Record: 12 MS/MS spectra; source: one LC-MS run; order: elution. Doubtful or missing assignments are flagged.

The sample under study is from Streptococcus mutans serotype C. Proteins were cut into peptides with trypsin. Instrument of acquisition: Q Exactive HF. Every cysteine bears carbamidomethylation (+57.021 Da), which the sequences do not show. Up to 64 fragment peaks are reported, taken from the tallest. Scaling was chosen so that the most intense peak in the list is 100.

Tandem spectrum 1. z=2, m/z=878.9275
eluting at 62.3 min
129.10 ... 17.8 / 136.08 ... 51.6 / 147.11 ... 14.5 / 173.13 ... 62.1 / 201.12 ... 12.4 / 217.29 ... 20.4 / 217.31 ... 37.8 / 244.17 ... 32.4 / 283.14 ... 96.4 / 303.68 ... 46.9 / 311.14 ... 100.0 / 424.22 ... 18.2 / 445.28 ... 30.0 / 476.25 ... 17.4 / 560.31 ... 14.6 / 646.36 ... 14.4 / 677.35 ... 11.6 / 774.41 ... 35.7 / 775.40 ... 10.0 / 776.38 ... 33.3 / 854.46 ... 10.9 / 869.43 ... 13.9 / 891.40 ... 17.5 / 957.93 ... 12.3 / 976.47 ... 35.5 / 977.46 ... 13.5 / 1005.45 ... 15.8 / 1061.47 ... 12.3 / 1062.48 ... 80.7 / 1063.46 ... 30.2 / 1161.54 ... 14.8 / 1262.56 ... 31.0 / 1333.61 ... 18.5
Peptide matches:
1. FYIATVGNN[+0.9840]SEDAQVK | 95%
PTMs: deamidation on N9 | Source protein: Phosphoglucomutase (IGS65_002860, A0AAX1K4R5)
Ion assignments: 147.11 y1+; 445.28 y4+; 560.31 y5+; 776.38 y7+; 891.40 y8+; 1005.45 y9+; 1062.48 y10+; 1161.54 y11+; 1262.56 y12+; 1333.61 y13+; 311.14 b2+; 424.22 b3+; 129.10 y1-H2O+; 283.14 a2+; 173.13 TV-CO internal; 201.12 TV internal; 136.08 Y immonium

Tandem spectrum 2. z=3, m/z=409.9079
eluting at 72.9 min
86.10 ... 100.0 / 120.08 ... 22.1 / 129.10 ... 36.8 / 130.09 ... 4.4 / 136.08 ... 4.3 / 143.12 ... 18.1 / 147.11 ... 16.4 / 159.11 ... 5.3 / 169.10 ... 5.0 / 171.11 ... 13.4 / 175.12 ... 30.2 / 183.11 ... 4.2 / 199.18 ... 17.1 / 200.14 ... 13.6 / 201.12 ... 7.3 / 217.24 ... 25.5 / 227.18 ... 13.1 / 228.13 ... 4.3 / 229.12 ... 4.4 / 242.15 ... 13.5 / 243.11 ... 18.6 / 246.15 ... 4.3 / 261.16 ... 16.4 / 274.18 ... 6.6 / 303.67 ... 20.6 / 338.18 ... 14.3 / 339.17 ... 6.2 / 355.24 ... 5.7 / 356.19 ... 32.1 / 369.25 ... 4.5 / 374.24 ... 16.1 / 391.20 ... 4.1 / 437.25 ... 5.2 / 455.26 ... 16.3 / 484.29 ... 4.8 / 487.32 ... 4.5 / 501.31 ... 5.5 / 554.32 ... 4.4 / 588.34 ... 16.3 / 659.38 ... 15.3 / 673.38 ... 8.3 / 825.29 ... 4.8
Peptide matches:
1. QNLVVADILNK selected as M+1 | 99%
PTMs: none | Source protein: Quaternary amine transport ATP-binding protein (IGS65_007385, A0AAX1K1G4)
Ion assignments: 147.11 y1+; 261.16 y2+; 374.24 y3+; 487.32 y4+; 673.38 y6+; 243.11 b2+; 356.19 b3+; 455.26 b4+; 129.10 y1-H2O+; 130.09 y1-NH3+; 484.29 y9-NH3++; 338.18 b3-H2O+; 339.17 b3-NH3+; 437.25 b4-H2O+; 143.12 VA-CO internal; 171.11 VA internal; 199.18 IL-CO internal; 200.14 NL-CO internal; 201.12 DI-CO internal; 227.18 IL internal; 228.13 NL internal; 229.12 DI internal; 86.10 L/I immonium

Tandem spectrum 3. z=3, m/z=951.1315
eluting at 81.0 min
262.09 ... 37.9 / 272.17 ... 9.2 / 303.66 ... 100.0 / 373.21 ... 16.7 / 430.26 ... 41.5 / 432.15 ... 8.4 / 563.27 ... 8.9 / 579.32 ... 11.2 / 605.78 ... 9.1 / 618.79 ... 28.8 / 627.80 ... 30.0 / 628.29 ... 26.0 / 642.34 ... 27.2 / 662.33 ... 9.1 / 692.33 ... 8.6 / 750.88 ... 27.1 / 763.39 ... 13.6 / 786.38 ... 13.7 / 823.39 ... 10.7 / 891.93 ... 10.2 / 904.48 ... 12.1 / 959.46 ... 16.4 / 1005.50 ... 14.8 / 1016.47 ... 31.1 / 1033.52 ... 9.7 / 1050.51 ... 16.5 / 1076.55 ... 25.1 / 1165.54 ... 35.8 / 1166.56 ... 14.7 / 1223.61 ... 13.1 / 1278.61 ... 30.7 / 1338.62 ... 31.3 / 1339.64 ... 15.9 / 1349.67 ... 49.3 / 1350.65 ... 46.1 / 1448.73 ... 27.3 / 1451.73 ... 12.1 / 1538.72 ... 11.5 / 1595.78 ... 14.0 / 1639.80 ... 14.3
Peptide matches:
1. VREMTLNDGHTFVALDQVEDEFKR selected as M+2 | 90%
PTMs: none | Source protein: Threonine--tRNA ligase (thrS, Q8DT12)
Ion assignments: 579.32 y4+; 823.39 y6+; 1050.51 y8+; 1165.54 y9+; 1278.61 y10+; 1349.67 y11+; 1448.73 y12+; 1595.78 y13+; 959.46 b8+; 1016.47 b9+; 627.80 b11++; 750.88 b13++; 786.38 b14++; 618.79 b11-H2O++; 692.33 b12-H2O++; 891.93 b16-NH3++; 1005.50 b18-NH3++

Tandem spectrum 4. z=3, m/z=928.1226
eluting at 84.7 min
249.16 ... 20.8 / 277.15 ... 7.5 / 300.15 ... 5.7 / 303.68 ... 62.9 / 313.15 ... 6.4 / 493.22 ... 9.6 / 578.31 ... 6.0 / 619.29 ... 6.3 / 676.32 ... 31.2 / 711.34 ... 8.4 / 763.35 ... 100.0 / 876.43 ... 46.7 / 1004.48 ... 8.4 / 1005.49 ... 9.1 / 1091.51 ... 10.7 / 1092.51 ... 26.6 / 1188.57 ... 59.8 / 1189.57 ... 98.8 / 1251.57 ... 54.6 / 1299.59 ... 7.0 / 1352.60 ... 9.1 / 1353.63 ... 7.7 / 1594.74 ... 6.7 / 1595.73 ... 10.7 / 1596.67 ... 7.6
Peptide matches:
1. ALDNSNLLAFKDQYPSQ[+0.9840]LSGGMQQR | 45%
2. ALDNSNLLAFKDQYPSQLSGGMQQR selected as M+1 | 25%
3. ALDNSN[+0.9840]LLAFKDQYPSQLSGGMQQR | 5%
Ion assignments, assuming the first: 619.29 y5+; 676.32 y6+; 763.35 y7+; 876.43 y8+; 1005.49 y9+; 1092.51 y10+; 1189.57 y11+; 1352.60 y12+; 1595.73 y14+; 300.15 b3+; 711.34 b7-NH3+

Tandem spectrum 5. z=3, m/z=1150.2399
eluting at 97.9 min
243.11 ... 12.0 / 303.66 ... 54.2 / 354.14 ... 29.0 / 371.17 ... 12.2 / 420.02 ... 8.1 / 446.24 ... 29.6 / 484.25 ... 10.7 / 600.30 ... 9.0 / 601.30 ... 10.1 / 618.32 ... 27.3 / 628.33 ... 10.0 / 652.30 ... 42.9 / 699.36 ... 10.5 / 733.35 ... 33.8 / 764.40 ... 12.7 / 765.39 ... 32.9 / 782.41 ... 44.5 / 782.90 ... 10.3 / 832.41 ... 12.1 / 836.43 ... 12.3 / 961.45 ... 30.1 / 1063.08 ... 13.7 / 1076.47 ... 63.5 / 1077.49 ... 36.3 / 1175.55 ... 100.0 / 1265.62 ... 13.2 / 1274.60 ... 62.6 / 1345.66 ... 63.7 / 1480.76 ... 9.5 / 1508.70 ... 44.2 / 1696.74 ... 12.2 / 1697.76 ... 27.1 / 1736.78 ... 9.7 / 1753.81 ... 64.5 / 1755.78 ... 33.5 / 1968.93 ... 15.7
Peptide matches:
1. QNQLNAIAKGDEVVTIGGMYAVVDEVDNDNKK selected as M+1 | 90%
PTMs: none | Source protein: Preprotein translocase subunit YajC (yajC, A0AAX1K299)
Ion assignments: 618.32 y5+; 733.35 y6+; 832.41 y7+; 961.45 y8+; 1076.47 y9+; 1175.55 y10+; 1274.60 y11+; 1345.66 y12+; 1508.70 y13+; 1753.81 y16+; 243.11 b2+; 371.17 b3+; 484.25 b4+; 782.41 b7+; 1480.76 b14+; 600.30 y5-H2O+; 601.30 y5-NH3+; 1736.78 y16-NH3+; 354.14 b3-NH3+; 652.30 b6-NH3+; 764.40 b7-H2O+; 765.39 b7-NH3+; 836.43 b8-NH3+; 1265.62 b12-NH3+; 782.90 b15-NH3++

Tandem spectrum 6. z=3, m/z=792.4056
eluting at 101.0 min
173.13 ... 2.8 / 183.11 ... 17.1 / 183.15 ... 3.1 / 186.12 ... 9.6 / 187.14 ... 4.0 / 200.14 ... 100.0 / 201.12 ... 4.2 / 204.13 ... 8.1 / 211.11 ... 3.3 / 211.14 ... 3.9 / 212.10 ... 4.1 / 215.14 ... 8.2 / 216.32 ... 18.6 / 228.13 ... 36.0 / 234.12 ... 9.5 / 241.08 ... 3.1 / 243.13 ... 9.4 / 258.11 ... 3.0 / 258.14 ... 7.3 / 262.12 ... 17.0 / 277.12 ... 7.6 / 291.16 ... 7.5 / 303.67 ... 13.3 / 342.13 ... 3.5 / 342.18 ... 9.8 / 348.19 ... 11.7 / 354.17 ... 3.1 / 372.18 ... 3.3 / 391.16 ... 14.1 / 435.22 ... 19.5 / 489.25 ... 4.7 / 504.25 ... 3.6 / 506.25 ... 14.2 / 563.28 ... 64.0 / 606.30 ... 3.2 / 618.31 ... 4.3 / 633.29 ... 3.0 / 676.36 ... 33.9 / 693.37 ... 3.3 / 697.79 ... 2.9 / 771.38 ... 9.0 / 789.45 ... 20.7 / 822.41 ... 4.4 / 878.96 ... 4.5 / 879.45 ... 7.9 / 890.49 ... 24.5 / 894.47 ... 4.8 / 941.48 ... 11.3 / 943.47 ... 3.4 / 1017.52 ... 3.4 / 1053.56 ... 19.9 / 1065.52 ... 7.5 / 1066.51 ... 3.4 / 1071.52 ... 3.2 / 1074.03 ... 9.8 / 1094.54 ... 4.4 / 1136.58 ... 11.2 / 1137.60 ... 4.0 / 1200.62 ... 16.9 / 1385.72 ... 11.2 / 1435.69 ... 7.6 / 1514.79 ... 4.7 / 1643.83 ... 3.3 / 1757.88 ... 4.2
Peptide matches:
1. NINFELEEGKFYTLLGASGSGK selected as M+1 | 99%
PTMs: none | Source protein: Spermidine/putrescine import ATP-binding protein PotA (potA, Q8DUF7)
Ion assignments: 204.13 y2+; 291.16 y3+; 348.19 y4+; 435.22 y5+; 506.25 y6+; 563.28 y7+; 676.36 y8+; 789.45 y9+; 890.49 y10+; 1053.56 y11+; 1200.62 y12+; 1385.72 y14+; 693.37 y14++; 1514.79 y15+; 1643.83 y16+; 822.41 y16++; 878.96 y17++; 943.47 y18++; 1074.03 y20++; 228.13 b2+; 342.18 b3+; 489.25 b4+; 186.12 y2-H2O+; 1065.52 y20-NH3++; 211.11 b2-NH3+; 200.14 a2+; 187.14 TL-CO internal; 215.14 TL internal; 234.12 NF-CO internal; 243.13 EL internal; 262.12 NF internal; 277.12 FE internal; 354.17 ELE-H2O internal; 372.18 ELE internal; 391.16 NFE internal; 504.25 INFE internal; 879.45 y17++ M+1

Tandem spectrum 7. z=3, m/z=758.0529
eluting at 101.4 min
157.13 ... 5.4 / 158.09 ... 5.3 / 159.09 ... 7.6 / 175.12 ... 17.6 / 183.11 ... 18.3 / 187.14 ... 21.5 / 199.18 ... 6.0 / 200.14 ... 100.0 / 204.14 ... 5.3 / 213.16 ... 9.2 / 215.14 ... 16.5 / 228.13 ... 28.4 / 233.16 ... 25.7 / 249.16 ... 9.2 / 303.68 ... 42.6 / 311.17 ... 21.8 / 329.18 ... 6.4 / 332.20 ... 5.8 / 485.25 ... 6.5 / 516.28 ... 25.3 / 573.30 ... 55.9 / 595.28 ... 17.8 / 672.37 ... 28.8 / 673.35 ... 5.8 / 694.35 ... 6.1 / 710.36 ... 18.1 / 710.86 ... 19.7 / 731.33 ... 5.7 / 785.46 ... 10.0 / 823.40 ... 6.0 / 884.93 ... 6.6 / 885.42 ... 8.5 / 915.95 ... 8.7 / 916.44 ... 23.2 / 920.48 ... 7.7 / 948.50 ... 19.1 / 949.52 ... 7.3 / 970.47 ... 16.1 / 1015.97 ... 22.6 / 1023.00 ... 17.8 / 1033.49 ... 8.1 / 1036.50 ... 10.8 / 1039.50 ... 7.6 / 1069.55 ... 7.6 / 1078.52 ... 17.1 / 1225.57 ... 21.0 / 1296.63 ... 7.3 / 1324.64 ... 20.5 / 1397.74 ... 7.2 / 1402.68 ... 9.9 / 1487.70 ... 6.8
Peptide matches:
1. NITISVNQGEFVYLVGPSGAGK, carrying a sodium ion in place of a proton (+21.982 Da) at an undetermined site | 90%
Source protein: Cell division ATP-binding protein FtsE (ftsE, A0AAX1K3Y1)
Ion assignments: 204.14 y2+; 332.20 y4+; 516.28 y6+; 573.30 y7+; 672.37 y8+; 785.46 y9+; 948.50 y10+; 673.35 y13++; 1402.68 y14+; 915.95 y18++; 1023.00 y20++; 228.13 b2+; 329.18 b3+; 1078.52 b10+; 1225.57 b11+; 1324.64 b12+; 1487.70 b13+; 311.17 b3-H2O+; 200.14 a2+; 187.14 IT-CO internal; 213.16 LV internal; 215.14 IT internal

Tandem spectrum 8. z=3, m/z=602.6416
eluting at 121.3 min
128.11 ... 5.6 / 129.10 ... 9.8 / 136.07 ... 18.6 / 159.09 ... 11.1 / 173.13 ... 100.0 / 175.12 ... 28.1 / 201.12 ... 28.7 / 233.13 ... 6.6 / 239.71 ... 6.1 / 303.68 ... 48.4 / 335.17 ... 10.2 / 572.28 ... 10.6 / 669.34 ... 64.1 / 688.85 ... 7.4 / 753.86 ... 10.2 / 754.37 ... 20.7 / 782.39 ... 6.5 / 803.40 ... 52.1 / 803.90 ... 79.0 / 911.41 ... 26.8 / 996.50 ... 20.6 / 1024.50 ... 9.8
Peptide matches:
1. TVVMTVEELLPYSFR with a sodium ion in place of a proton (+21.982 Da); the site is not settled | 90%
Source protein: Cytidine deaminase (IGS65_002660, A0AAX1K3L4)
Ion assignments: 175.12 y1+; 572.28 y4+; 669.34 y5+; 335.17 y5++; 753.86 y12++; 803.40 y13++; 201.12 b2+; 911.41 b8+; 1024.50 b9+; 173.13 a2+; 996.50 a9+; 136.07 Y immonium; 803.90 y13++ M+1

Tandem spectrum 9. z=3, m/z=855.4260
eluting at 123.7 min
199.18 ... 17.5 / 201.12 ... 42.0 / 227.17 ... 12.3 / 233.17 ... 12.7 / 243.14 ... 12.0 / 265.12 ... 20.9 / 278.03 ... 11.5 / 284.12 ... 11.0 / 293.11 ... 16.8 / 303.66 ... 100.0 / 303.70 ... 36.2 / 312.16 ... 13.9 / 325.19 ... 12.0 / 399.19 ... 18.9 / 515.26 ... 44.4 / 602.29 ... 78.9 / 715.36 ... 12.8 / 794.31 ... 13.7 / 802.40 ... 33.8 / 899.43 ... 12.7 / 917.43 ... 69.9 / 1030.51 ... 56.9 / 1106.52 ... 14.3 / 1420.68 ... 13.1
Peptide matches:
1. EYLEALKGSWNEILDSISPQDR selected as M+1 | 85%
PTMs: none | Source protein: DNA-directed DNA polymerase (dnaX, A0AAX1K2P3)
Ion assignments: 515.26 y4+; 602.29 y5+; 715.36 y6+; 802.40 y7+; 917.43 y8+; 1030.51 y9+; 293.11 b2+; 1420.68 b12+; 899.43 y8-H2O+; 265.12 a2+; 199.18 IL-CO internal; 201.12 SI internal; 227.17 IL internal; 243.14 LE internal

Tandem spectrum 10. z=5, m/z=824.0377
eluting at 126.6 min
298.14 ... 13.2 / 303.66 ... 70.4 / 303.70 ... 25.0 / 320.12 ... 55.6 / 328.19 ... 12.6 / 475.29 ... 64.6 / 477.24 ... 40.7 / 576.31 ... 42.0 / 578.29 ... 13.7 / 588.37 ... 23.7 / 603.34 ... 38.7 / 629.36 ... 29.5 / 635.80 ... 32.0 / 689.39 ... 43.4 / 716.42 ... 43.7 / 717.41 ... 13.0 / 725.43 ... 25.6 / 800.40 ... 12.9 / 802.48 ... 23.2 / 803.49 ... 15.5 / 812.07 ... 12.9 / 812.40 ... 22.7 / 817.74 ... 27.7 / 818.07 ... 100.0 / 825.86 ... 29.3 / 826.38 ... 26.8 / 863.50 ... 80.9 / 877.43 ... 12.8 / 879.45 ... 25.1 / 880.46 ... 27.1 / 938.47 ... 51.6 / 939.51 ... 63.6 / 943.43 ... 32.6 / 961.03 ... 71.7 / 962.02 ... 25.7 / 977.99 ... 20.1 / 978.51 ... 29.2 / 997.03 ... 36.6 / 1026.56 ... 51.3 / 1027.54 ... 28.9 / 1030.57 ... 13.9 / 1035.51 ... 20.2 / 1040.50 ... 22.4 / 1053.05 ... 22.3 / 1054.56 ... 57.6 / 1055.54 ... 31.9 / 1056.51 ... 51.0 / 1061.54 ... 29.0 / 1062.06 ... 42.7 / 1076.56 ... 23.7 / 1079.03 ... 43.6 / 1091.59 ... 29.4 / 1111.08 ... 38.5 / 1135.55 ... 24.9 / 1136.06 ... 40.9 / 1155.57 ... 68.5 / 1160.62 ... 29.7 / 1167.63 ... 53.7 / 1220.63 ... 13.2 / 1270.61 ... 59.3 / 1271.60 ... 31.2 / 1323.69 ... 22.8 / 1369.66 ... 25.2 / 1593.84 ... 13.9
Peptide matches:
1. VVSGASENHLFLVDVTQVVEN[+0.9840]GKVAQNILDDVHITLNK | 50%
Ion assignments: 475.29 y4+; 588.37 y5+; 725.43 y6+; 939.51 y8+; 1054.56 y9+; 1167.63 y10+; 1593.84 y14+; 997.03 y18++; 1061.54 y19++; 1111.08 y20++; 1160.62 y21++; 1053.05 y19-NH3++

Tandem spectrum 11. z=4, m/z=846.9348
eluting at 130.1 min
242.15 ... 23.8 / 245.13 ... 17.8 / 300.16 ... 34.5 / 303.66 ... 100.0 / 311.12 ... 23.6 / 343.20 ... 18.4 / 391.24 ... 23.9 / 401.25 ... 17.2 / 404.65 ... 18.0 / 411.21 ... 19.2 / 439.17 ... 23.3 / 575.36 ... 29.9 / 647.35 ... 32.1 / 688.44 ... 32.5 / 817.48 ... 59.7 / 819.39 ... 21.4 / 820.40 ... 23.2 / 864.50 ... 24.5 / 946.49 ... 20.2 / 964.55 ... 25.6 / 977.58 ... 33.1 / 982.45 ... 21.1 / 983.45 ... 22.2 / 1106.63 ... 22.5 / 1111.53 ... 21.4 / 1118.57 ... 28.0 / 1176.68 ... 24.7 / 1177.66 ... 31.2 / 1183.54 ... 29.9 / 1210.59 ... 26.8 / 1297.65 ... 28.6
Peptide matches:
1. DALGEDVIKQHIISHTESISDMFELAIMLK selected as M+1 | 60%
Ion assignments: 391.24 y3+; 575.36 y5+; 688.44 y6+; 817.48 y7+; 964.55 y8+; 1297.65 y11+; 300.16 b3+; 1210.59 b22++; 242.15 ALG internal

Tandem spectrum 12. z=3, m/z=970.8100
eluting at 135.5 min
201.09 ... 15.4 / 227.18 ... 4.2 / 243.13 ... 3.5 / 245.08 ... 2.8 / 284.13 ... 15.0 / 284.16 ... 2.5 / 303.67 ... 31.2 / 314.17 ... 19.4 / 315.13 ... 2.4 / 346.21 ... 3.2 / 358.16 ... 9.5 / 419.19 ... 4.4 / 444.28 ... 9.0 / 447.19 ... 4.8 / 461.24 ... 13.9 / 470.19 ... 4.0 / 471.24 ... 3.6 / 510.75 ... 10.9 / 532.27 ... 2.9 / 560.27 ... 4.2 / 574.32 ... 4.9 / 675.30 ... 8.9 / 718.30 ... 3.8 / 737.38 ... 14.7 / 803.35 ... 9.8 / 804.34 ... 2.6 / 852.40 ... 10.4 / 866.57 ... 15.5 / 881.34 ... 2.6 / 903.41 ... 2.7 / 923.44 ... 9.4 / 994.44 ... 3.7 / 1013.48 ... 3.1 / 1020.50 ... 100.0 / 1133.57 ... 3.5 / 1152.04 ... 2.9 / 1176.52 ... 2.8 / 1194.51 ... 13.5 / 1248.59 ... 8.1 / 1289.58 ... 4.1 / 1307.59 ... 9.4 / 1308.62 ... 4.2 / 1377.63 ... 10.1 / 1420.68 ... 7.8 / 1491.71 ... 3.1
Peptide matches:
1. AEIYTN[+0.9840]DLGTDILIEDIPADYLDQAK | 95%
PTMs: deamidation on N6 | Source protein: Elongation factor G (fusA, Q8DVV4)
Ion assignments: 346.21 y3+; 461.24 y4+; 574.32 y5+; 737.38 y6+; 852.40 y7+; 923.44 y8+; 1020.50 y9+; 510.75 y9++; 1133.57 y10+; 1248.59 y11+; 1377.63 y12+; 201.09 b2+; 314.17 b3+; 1194.51 b11+; 1307.59 b12+; 1420.68 b13+; 560.27 b5-H2O+; 675.30 b6-H2O+; 903.41 b8-H2O+; 1176.52 b11-H2O+; 1289.58 b12-H2O+; 227.18 IL internal; 243.13 EI internal; 245.08 ED internal; 315.13 DQA internal; 358.16 IED internal; 447.19 PADY internal; 471.24 LIED internal